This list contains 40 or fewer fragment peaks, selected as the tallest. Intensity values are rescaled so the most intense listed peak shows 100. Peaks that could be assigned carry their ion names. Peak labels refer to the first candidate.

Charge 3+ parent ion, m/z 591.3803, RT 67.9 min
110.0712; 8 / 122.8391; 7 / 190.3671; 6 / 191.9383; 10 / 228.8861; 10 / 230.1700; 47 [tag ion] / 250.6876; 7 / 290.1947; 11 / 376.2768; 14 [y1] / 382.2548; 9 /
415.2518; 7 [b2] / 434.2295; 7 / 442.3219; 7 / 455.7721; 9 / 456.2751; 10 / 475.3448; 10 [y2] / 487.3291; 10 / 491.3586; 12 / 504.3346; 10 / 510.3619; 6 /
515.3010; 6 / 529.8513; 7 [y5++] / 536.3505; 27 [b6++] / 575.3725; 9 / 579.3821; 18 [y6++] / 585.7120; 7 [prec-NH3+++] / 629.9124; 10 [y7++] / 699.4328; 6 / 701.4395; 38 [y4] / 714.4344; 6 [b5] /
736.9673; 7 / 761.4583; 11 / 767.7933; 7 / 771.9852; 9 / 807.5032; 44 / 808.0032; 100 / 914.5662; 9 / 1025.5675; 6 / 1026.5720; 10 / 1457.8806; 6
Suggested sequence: [+229.1629]-ANVTVK[+229.1629]PEVK[+229.1629], probability 99%
Modifications: a TMT 6/10/11-plex tag on the N-terminus, a TMT 6/10/11-plex tag on K6 and a TMT 6/10/11-plex tag on K10
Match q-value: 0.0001
Protein match: Trigger factor (tig, A0AAP8LX14)
Protein positions: 108-117
Precursor neutral mass: 1771.119 Da
Residues the ladder does not order: A1-N2, P7-E8

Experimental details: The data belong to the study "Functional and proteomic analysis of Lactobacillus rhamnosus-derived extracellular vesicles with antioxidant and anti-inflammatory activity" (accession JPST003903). The sample analysed here came from Lacticaseibacillus rhamnosus. Sample conditions: strain: BS-Pro-8 (KCTC 15876BP); material: bacterial vesicles (extracellular vesicles and cell-derived vesicles, pooled); method: TMT 6-plex, nano-LC C18, Orbitrap Exploris 480; tmt channels: extracellular vesicles and cell-derived vesicles. The sample was digested using trypsin. Fragmentation mode: HCD.